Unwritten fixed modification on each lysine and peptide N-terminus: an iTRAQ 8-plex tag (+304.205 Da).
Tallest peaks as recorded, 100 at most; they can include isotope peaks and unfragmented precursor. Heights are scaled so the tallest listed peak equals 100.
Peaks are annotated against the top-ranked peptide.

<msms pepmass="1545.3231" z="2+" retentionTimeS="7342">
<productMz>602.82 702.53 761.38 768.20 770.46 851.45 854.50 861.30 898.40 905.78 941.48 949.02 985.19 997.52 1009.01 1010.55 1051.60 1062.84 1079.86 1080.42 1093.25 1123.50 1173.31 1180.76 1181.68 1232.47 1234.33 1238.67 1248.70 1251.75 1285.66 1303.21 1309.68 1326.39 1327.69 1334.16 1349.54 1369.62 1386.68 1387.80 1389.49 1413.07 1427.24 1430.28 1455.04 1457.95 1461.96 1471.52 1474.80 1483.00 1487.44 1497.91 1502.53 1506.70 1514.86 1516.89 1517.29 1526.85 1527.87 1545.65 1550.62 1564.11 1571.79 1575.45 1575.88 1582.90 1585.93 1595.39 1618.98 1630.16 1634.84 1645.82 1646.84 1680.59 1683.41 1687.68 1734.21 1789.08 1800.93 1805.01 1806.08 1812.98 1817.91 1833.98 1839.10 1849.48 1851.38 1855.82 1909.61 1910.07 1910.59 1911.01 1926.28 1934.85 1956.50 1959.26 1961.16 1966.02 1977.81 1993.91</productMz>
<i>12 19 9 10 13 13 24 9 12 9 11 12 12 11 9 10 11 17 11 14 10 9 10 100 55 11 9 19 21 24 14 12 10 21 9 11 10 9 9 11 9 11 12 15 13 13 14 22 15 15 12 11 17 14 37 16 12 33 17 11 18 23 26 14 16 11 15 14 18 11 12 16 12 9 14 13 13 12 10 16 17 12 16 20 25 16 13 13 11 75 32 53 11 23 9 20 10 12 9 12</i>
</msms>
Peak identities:
851.45 → y5
1180.76 → y8
1251.75 → y9
1461.96 → y11
1575.88 → y13
1805.01 → y15
854.50 → b5
941.48 → b6
1285.66 → b9
1386.68 → b10
1514.86 → b11
1571.79 → b12
1839.10 → b15
1910.07 → b16
1010.55 → b7-H2O
1497.91 → b11-NH3
1181.68 → y8+i
1806.08 → y15+i
ID: YLSSVSSQETQGGPLAPMTGTIEK
Certainty: 90%
Modified residues: only the fixed ones | Calculated mass: 3088.6212 Da | Precursor mass error: +3.4 ppm | Explained intensity: 30% | Cleavages seen: 10 of 23 | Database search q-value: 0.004 | From protein: Methylcrotonoyl-CoA carboxylase subunit alpha, mitochondrial (MCCC1, Q96RQ3) | Protein positions: 636-659 | Organism: Homo sapiens | Precursor neutral mass: 3088.632 Da | Stretches of unproven order: Y1-V5, S7-E9, P14-L15, P17-T19, G20-K24

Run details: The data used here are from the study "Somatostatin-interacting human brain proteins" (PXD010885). The analysed material came from Homo sapiens. Conditions of this sample: material: brain frontal lobe extract; clinical group: non-dementia postmortem; extract: streptavidin affinity capture eluate with biotinylated somatostatin peptide baits; mixed baits: SST28, SST14, SST14Δ7–10 control. Digestion enzyme: trypsin. Recorded with CID fragmentation (instrument: Orbitrap Fusion ETD). MS2 resolution: low (0.5 m/z tolerance).